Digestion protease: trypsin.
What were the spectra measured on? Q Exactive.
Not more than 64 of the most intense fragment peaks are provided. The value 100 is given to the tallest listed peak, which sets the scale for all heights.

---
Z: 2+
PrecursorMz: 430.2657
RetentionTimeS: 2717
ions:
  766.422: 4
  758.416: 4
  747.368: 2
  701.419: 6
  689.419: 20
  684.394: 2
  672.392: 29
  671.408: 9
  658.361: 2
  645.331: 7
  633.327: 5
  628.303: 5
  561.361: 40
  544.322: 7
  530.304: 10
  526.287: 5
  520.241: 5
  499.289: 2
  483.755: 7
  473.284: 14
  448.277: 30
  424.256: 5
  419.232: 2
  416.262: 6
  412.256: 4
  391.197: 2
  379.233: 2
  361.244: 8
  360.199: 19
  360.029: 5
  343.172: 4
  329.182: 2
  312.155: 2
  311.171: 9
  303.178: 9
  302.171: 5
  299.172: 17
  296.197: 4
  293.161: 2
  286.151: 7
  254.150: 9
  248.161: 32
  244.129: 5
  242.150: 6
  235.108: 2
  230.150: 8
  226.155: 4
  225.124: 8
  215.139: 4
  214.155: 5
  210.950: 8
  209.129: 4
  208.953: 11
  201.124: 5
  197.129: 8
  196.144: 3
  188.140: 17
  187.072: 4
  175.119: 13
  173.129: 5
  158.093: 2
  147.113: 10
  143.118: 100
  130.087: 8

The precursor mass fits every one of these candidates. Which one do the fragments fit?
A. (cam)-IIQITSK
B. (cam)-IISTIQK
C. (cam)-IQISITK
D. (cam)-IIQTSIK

Answer: C, (cam)-IQISITK. The number of matched b and y ions is 4 for A, 2 for B, 9 for C and 4 for D.

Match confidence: 90%
Matched peaks:
- 130.087: y1-NH3
- 143.118: a1
- 147.113: y1
- 173.129: internal IS-CO
- 197.129: internal IT-H2O
- 201.124: internal IS
- 214.155: internal QI-CO
- 215.139: internal IT
- 230.150: y2-H2O
- 242.150: internal QI
- 248.161: y2
- 299.172: b2
- 302.171: internal SIT
- 311.171: internal QIS-H2O
- 329.182: internal QIS
- 361.244: y3
- 412.256: b3
- 448.277: y4
- 499.289: b4
- 561.361: y5
- 671.408: y6-H2O
- 672.392: y6-NH3
- 689.419: y6